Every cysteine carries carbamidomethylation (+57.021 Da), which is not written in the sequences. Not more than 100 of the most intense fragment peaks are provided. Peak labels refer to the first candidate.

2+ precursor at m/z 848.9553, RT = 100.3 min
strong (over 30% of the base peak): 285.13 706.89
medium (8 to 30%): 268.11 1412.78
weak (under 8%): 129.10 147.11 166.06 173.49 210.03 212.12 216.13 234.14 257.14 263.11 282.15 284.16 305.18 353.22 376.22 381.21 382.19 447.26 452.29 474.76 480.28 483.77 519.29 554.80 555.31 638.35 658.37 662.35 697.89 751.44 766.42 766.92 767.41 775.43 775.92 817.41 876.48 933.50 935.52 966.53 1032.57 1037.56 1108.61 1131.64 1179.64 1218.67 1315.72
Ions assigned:
y1 +K 147.11
y2 +S 234.14
y3 +A 305.18
y4 +A 376.22
y5 +A 447.26
y8 +GSA 662.35
y9 +L 775.43
y10 +T 876.48
y11 +G 933.50
y12 +V 1032.57
y13 +V 1131.64
y14 +S 1218.67
y15 +P 1315.72
y15^2 658.37
y16 +P 1412.78
y16^2 706.89
b2 +FH 285.13
b3 +P 382.19
y1-H2O 129.10
y2-H2O 216.13
y16-H2O^2 697.89
y17-H2O^2 766.42
y17-NH3^2 766.92
a2 257.14
internal PPS 282.15
internal PSV 284.16
internal PPSV 381.21
internal PPSVV 480.28
Best hit: FHPPSVVGTLGSAAAASK
Probability: 99%
Precursor error: +1.0 ppm | Matched intensity: 82% | Cleavages seen: 14 of 17 | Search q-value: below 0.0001 | Source protein: Cis-aconitate decarboxylase (Acod1, P54987) | Residues: 158-175 | Protein's organism: Mus musculus

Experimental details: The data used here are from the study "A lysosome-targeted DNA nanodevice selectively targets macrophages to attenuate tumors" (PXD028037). The sample under study is from Mus musculus. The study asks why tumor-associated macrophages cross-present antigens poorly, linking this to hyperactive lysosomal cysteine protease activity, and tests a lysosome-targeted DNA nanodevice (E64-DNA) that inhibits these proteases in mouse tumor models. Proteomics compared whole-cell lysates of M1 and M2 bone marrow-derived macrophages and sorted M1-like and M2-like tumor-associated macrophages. The protease used was trypsin. Fragment spectra were generated by HCD and measured on Orbitrap Fusion Lumos.